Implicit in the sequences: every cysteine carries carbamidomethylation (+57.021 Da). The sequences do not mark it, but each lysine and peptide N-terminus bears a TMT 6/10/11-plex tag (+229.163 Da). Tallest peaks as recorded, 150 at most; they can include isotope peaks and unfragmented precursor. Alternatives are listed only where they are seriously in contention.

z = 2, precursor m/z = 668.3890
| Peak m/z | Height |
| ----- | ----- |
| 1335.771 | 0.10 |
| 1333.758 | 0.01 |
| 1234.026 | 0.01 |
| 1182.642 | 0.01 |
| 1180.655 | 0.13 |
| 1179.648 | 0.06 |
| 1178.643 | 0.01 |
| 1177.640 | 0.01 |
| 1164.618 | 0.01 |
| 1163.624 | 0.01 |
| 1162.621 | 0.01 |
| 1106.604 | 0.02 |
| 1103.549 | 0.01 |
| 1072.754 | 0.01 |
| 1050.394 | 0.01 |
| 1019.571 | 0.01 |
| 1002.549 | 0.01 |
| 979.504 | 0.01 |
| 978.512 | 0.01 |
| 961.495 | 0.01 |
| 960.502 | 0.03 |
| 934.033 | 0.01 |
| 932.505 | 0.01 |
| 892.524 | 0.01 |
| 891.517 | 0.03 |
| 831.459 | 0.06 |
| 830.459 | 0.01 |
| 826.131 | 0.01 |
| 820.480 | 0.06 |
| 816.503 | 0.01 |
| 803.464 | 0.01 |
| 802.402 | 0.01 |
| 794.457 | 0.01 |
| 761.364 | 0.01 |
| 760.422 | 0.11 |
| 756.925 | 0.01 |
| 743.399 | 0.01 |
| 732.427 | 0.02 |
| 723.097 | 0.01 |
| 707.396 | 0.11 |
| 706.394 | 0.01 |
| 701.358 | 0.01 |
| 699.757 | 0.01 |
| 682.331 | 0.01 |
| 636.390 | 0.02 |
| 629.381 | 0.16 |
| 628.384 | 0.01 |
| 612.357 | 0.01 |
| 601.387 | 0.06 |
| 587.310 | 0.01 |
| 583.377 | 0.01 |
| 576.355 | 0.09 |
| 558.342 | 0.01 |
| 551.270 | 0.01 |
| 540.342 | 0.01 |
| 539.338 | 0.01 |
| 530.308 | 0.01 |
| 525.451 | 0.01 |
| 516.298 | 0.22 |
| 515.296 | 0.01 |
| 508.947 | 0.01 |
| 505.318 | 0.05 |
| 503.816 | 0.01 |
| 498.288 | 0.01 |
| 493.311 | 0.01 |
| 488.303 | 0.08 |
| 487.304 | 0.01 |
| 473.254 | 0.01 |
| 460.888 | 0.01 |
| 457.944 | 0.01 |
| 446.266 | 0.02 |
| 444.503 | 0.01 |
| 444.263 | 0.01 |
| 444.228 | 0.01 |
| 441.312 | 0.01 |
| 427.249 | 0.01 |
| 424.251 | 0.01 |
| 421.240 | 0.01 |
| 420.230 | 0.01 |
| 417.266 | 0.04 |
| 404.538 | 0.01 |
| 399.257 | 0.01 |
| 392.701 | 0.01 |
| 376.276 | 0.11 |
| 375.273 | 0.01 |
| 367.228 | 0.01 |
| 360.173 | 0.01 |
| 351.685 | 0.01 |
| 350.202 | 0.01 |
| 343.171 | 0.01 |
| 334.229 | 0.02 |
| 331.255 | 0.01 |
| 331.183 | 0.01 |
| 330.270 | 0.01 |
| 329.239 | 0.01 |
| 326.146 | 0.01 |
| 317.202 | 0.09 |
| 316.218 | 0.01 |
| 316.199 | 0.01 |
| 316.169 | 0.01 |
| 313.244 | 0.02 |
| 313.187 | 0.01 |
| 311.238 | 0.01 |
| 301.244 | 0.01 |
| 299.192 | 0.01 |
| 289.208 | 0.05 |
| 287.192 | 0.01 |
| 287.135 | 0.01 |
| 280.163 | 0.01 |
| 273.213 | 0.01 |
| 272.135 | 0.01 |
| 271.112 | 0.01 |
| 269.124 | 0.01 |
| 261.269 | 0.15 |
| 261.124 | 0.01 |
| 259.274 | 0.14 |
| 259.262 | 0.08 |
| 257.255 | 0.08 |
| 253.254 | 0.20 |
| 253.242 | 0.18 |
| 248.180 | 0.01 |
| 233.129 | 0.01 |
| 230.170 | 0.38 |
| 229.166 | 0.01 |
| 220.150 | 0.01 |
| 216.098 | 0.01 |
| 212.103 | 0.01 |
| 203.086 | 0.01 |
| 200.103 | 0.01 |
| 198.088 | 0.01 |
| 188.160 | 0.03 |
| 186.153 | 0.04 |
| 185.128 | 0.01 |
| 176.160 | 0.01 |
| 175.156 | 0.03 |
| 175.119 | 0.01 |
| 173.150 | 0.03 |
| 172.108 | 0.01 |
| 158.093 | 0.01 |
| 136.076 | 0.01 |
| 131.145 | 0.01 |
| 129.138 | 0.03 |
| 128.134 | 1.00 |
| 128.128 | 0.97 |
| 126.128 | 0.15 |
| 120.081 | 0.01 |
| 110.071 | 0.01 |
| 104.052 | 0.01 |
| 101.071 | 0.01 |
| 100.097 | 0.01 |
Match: SQAIMAEK
How sure: firm
Could also be: none
Mods: only the fixed ones; Theoretical neutral mass: 1334.7634 Da; Precursor error: +0.1 ppm; Matched intensity: 70%; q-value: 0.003; Source protein: Uncharacterized protein (MGAL_10B055462, A0A8B6GZE3); Position in protein: 251-258; Protein's organism: Mytilus galloprovincialis; Termini: one end was not made by the enzyme
Ions assigned:
- 101.071: imm Q
- 104.052: imm M
- 126.128: reporter ion
- 128.128: reporter ion
- 128.134: reporter ion
- 129.138: reporter ion
- 131.145: reporter ion
- 230.170: whole tag
- 289.208: a1
- 313.187: int(QAI)
- 316.169: int(AIM)
- 317.202: b1
- 376.276: y1
- 417.266: a2
- 427.249: b2-H2O
- 444.228: int(QAIM)
- 446.266: y6++
- 487.304: y2-H2O
- 488.303: a3
- 498.288: b3-H2O
- 505.318: y2
- 516.298: b3
- 558.342: y3-H2O
- 576.355: y3
- 601.387: a4
- 612.357: b4-NH3
- 629.381: b4
- 707.396: y4
- 732.427: a5
- 743.399: b5-NH3
- 760.422: b5
- 803.464: a6
- 820.480: y5
- 831.459: b6
- 891.517: y6
- 892.524: y6 isotope
- 932.505: a7
- 960.502: b7
- 1002.549: y7-NH3
- 1019.571: y7
- 1335.771: parent

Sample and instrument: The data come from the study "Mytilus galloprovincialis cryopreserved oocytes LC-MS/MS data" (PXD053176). Source species: Mytilus galloprovincialis. Recorded for this sample: material: oocytes; multiplexed conditions: seawater control, DMSO 1.5 M, ethylene glycol 1.5 M, each cryoprotectant with flash freezing or monitored slow freezing; fraction: 5. enzyme=trypsin. Measured on LTQ Orbitrap Elite.